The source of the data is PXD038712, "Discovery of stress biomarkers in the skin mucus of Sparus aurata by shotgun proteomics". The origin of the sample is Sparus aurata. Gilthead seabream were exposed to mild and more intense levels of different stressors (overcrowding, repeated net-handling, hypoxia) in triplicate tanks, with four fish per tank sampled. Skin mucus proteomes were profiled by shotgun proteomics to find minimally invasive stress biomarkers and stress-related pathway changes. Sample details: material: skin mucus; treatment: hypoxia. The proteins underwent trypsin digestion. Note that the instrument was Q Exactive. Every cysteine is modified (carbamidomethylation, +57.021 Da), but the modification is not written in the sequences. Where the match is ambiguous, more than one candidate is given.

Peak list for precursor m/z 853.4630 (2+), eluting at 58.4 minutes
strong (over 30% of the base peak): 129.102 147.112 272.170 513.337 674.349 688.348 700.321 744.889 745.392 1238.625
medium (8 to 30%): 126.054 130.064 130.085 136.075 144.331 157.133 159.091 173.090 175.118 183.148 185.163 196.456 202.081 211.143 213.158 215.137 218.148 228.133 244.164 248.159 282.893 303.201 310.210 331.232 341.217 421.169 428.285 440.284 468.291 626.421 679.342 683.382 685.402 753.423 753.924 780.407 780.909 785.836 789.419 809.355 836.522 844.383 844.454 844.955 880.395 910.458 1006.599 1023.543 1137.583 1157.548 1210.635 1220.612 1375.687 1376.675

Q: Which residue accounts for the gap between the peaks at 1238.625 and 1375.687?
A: Subtraction gives 137.062, which matches the residue mass of histidine (H) (137.059).

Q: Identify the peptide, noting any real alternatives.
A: AELRDDPIINTHLAK - 99%

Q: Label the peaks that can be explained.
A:
- y1-H2O, 129.102
- y1-NH3, 130.085
- y1, 147.112
- a2, 173.090
- int PI-CO, 183.148
- int PI, 211.143
- y2, 218.148
- int IN, 228.133
- y3, 331.232
- int IIN, 341.217
- y4, 468.291
- b12-H2O++, 679.342
- y6, 683.382
- b12++, 688.348
- b6, 700.321
- b13++, 744.889
- b13++ isotope, 745.392
- y13++, 753.423
- y13++ isotope, 753.924
- b14++, 780.407
- b14++ isotope, 780.909
- p-H2O++, 844.454
- p-NH3++, 844.955
- b8, 910.458
- y9, 1006.599
- b9, 1023.543
- b10, 1137.583
- a11, 1210.635
- b11-H2O, 1220.612
- b11, 1238.625
- b12, 1375.687

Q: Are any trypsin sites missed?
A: Count: 1. Location: after R4.